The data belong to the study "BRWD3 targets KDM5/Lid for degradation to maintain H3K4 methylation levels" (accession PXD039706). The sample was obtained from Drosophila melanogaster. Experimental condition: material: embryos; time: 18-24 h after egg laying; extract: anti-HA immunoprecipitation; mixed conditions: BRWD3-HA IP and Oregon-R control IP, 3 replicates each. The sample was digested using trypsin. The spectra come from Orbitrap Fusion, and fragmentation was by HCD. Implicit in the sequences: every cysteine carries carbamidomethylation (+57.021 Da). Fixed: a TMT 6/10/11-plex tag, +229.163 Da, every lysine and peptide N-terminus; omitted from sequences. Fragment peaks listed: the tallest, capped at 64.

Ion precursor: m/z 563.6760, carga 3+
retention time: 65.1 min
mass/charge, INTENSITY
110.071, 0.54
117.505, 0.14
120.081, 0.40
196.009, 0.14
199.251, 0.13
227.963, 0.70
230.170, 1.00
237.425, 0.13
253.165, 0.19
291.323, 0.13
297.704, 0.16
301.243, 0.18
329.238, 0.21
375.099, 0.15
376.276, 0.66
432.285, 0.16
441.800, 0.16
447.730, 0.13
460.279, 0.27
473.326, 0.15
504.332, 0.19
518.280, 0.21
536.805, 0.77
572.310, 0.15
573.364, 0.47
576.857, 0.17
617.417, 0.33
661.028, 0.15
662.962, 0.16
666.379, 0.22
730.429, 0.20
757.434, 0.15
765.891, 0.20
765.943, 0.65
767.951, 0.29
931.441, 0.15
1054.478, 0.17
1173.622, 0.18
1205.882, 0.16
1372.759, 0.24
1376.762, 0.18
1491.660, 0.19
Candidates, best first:
1. VMILRDDIQK, probability 99%
Modifications: only the fixed ones; Molecular formula: C69[13C]8H135N17[15N]2O20S; Calculated monoisotopic mass: 1688.0061 Da; Matched intensity: 38%; Bonds covered: 6 of 9; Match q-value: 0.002
Marked peaks:
  376.28 y1
  504.33 y2
  617.42 y3
  329.24 b1
  460.28 b2
  573.36 b3
  536.81 b7²⁺
  301.24 a1
  432.29 a2
  230.17 intact tag